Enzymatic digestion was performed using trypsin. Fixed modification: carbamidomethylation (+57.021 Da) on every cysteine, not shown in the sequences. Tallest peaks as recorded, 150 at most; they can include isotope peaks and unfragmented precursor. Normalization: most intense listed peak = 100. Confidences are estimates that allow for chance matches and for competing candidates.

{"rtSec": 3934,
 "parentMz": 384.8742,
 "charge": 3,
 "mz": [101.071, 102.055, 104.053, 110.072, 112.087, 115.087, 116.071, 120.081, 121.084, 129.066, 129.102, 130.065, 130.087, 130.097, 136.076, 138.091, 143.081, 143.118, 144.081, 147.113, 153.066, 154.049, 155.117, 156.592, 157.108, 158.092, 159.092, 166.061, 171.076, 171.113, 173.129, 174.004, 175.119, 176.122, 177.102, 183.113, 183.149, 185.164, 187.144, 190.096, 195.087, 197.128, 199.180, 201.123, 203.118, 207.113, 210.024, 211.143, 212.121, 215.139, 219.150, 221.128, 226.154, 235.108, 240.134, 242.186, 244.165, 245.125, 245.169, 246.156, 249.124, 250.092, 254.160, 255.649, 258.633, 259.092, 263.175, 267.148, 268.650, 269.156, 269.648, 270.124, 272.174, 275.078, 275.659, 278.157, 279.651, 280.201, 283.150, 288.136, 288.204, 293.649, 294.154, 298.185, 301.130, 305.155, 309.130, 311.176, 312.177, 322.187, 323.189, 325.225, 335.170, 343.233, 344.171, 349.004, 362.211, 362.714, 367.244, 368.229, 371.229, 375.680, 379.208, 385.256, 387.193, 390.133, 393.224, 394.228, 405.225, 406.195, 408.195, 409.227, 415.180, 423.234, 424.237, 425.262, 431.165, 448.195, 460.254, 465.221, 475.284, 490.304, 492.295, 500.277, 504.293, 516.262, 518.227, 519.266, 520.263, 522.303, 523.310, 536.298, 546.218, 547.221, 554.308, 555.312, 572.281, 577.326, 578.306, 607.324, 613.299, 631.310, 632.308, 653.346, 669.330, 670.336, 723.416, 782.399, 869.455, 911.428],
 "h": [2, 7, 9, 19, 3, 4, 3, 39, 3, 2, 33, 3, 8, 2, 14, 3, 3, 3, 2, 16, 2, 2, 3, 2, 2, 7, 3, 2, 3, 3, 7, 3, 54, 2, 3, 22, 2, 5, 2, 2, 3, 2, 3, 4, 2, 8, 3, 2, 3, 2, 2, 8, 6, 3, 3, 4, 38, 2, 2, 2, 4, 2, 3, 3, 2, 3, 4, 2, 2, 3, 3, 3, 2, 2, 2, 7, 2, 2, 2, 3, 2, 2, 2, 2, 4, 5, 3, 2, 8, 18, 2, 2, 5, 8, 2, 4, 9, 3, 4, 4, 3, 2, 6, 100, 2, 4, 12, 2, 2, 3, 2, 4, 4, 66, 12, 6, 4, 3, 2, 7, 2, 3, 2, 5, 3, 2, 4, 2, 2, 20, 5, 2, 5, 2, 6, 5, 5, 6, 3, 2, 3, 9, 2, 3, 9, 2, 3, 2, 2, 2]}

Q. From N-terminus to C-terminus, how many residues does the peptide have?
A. 9 residues.

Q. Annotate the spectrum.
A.
175.119	y1
322.187	y2
423.234	y3
212.121	y3^2
522.303	y4
653.346	y5
911.428	y7
520.263	y8^2
242.186	b2
371.229	b3
631.310	b5
157.108	y1-18
158.092	y1-17
405.225	y3-18
203.118	y3-18^2
504.293	y4-18
613.299	b5-18
343.233	a3
390.133	internal EEM
518.227	internal KEEM
102.055	imm E
104.053	imm M
112.087	imm R-17
120.081	imm F
121.084	imm F iso1
176.122	y1 iso1
323.189	y2 iso1
424.237	y3 iso1
523.310	y4 iso1
632.308	b5 iso1

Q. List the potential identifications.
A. LKEEMVTFR - 0.98
Looks chimeric with: NGHVGISFVPK (3+, m/z 385.55): y1 147.113, y2 244.165, b3 309.130, b4 408.195, b5 465.221, y4 490.304, b6 578.306